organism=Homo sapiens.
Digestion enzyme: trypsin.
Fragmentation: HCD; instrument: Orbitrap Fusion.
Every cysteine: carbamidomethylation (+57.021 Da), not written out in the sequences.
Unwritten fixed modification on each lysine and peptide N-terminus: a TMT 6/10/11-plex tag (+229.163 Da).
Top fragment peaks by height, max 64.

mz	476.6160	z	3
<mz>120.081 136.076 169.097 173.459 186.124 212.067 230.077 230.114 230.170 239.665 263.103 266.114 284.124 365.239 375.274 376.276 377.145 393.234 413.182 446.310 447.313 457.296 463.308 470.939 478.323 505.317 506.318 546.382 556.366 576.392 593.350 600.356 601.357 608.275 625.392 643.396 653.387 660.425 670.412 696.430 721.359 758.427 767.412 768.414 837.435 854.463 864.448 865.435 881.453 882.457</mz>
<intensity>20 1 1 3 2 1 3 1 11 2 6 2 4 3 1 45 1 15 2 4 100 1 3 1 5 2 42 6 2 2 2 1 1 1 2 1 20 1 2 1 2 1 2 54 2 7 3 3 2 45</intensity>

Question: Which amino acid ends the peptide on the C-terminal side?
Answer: Lysine [K].

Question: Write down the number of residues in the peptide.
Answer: Residues: 8.

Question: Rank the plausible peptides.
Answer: YIFDNVAK, probability 0.99

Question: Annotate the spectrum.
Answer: 120.081: imm(F), 136.076: imm(Y), 230.077: internal DN, 230.170: cleaved tag, 263.103: internal FD, 365.239: a1, 376.276: y1, 377.145: internal FDN, 393.234: b1, 447.313: y2, 470.939: prec-NH3^3+, 478.323: a2, 506.318: b2, 546.382: y3, 625.392: a3, 643.396: y4-NH3, 653.387: b3, 660.425: y4, 758.427: y5-NH3, 768.414: b4, 854.463: a5, 864.448: b5-H2O, 865.435: b5-NH3, 882.457: b5